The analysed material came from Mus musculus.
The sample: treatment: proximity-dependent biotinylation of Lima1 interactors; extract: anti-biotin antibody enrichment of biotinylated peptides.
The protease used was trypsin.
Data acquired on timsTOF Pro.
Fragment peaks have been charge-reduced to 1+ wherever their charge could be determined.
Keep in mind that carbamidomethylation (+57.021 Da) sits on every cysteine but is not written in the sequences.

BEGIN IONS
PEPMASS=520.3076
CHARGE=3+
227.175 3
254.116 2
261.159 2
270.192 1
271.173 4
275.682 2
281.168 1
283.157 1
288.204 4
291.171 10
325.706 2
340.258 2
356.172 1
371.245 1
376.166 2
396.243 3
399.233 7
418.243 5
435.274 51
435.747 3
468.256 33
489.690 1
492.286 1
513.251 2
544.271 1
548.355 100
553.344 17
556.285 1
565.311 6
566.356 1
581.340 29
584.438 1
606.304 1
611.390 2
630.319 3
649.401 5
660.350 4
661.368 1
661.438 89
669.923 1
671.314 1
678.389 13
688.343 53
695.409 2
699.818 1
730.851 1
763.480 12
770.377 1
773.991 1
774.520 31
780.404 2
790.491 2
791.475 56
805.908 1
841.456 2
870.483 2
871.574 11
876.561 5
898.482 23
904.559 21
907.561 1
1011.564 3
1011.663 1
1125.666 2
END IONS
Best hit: CLQNILGVILFLR
Probability correct: 35%
Precursor neutral mass: 1557.901 Da
Labelled peaks: 227.175 (int IL); 261.159 (int LF); 270.192 (y2-18); 271.173 (y2-17); 288.204 (y2); 418.243 (y3-17); 435.274 (y3); 548.355 (y4); 661.438 (y5); 870.483 (a8); 898.482 (b8); 1011.564 (b9)